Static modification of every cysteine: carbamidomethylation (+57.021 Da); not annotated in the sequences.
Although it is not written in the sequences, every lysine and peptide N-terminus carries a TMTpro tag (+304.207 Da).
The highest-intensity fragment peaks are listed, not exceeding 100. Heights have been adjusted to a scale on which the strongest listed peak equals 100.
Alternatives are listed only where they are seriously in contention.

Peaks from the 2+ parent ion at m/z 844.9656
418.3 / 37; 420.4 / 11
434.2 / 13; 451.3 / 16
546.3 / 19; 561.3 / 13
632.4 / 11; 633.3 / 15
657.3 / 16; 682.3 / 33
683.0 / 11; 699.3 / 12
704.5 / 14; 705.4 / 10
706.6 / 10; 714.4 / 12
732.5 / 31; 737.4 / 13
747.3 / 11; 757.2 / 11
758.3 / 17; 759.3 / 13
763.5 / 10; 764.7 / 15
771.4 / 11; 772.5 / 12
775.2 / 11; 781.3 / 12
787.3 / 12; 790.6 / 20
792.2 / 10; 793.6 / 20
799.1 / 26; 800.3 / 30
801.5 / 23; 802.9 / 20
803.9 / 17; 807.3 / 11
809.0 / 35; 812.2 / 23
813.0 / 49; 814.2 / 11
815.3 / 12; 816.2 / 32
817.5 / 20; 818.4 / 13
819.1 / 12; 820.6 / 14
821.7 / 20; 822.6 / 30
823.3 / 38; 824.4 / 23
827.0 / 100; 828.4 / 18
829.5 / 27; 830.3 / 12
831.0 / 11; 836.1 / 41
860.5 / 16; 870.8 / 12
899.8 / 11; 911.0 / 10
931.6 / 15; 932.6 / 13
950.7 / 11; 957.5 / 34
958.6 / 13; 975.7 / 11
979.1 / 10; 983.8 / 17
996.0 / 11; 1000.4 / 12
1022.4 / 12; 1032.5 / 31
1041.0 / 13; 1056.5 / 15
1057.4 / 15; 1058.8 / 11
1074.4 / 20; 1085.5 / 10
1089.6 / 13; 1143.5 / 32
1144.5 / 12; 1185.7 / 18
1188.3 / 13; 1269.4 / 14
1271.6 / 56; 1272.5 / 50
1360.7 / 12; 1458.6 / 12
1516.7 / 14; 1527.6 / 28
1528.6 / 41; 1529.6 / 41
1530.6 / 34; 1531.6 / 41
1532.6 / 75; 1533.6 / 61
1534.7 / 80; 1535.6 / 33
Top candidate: LQSVQATGPSSPGR (near certain)
Calculated mass: 1687.9178 Da
Share of listed intensity explained: 24%
Cleavages seen: 9 of 13
Source protein: Colorectal mutant cancer protein (MCC, P23508)
Location: 284-297
Order not fixed by the main ion series: P9-S11, P12-R14
Peak labels: 418.3 b1; 546.3 b2; 633.3 b3; 657.3 y7; 714.4 b4-H2O; 732.5 b4; 758.3 y8; 829.5 y9; 830.3 y9 isotope; 836.1 parent-H2O++; 860.5 b5; 931.6 b6; 957.5 y10; 958.6 y10 isotope; 1032.5 b7; 1056.5 y11; 1089.6 b8; 1143.5 y12; 1144.5 y12 isotope; 1271.6 y13; 1272.5 y13 isotope; 1360.7 b11

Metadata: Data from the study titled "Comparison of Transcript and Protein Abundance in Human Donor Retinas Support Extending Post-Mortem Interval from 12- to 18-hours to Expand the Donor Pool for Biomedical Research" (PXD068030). Sample: Homo sapiens. Recorded for this sample: material: retina (macular punch inferior to fovea); mixed in multiplex: post-mortem interval 12 h and 18 h, 7 donors; fraction: high pH fraction 23% acetonitrile. The proteins were cleaved with trypsin. Peptides were fragmented with CID and the spectra were recorded on Orbitrap Eclipse. Fragment m/z values are accurate only to about 0.5.